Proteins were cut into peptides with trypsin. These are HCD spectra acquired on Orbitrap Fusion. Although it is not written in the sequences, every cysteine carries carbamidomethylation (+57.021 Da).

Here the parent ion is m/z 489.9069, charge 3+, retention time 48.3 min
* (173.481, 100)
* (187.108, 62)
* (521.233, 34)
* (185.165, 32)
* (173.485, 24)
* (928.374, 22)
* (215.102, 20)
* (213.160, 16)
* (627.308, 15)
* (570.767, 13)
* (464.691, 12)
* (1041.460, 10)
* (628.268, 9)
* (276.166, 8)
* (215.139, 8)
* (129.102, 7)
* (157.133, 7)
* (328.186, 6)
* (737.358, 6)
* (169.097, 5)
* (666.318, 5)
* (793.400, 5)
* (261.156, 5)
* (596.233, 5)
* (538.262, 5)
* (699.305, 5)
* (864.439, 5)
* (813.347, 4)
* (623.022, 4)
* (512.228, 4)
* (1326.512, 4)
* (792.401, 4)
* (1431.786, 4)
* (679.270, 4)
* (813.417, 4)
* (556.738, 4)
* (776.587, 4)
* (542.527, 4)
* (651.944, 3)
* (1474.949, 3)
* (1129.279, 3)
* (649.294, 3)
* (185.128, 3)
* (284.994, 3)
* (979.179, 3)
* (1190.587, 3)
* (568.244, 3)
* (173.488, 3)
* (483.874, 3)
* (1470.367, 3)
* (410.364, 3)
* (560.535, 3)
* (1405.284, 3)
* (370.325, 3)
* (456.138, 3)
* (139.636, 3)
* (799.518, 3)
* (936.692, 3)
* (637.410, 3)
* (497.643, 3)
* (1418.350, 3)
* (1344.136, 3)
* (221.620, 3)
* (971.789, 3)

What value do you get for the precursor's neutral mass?
With 1.00728 as the proton mass, (m/z − 1.00728) × 3 = 1466.699 Da.

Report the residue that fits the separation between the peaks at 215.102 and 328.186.
Difference 113.084, in line with leucine or isoleucine (L/I) (residue mass 113.084).

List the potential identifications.
DVIVIDNAHDDGGK
Confidence in the match: 99%
Alternatives: none

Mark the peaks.
129.102 = y1-H2O, 187.108 = a2, 215.102 = b2, 261.156 = y3, 328.186 = b3, 464.691 = y9^2+, 512.228 = y10-H2O^2+, 521.233 = y10^2+, 570.767 = y11^2+, 627.308 = y12^2+, 628.268 = y6, 699.305 = y7, 813.347 = y8, 928.374 = y9, 1041.460 = y10

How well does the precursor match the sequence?
The calculated m/z equals 489.9073; accordingly, the error equals -0.9 ppm.

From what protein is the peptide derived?
Ras-related protein YPTC6 (YPTC6, Q39572), residues 196 to 209.